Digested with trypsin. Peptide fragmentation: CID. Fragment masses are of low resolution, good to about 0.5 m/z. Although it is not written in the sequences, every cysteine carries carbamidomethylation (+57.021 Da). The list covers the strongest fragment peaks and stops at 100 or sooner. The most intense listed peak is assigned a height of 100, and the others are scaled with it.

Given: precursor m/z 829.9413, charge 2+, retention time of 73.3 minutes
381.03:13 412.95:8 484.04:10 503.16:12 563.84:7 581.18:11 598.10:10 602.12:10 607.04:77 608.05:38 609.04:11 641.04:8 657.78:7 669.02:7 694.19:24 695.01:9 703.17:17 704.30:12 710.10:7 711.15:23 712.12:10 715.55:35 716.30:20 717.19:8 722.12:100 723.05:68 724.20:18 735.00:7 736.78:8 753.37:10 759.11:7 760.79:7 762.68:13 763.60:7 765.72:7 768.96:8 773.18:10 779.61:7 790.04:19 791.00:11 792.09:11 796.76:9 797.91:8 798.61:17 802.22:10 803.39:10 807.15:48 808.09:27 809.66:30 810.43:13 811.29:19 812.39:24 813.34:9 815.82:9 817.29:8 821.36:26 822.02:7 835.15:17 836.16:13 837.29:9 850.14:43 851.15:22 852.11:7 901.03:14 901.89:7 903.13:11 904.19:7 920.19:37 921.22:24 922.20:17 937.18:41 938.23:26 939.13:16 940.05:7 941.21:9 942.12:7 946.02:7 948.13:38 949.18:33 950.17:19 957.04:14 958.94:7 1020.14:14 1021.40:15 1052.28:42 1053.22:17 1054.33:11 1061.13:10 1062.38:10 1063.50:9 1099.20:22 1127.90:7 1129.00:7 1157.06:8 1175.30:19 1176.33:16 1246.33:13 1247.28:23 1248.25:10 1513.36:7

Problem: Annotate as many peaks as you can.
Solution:
- y3, 381.03
- y5, 607.04
- y6, 722.12
- y7, 835.15
- y8, 948.13
- y10, 1175.30
- y11, 1246.33
- b4, 412.95
- b5, 484.04
- b6, 598.10
- b7, 711.15
- b9, 937.18
- b10, 1052.28
- y7-H2O, 817.29
- b7-NH3, 694.19
- b8-NH3, 807.15
- y5 M+1, 608.05
- b7-NH3 M+1, 695.01
- b7 M+1, 712.12
- b8-NH3 M+1, 808.09
- b9 M+1, 938.23
- b10 M+1, 1053.22
- y10 M+1, 1176.33

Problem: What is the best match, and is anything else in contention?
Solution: NANLANLLIDPEFSK, near certain, 99%

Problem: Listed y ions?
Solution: y3, y5, y6, y7, y8, y10 and y11.

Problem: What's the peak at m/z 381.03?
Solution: m/z 381.03 represents y3, namely the last 3 residues (FSK), charge 1+.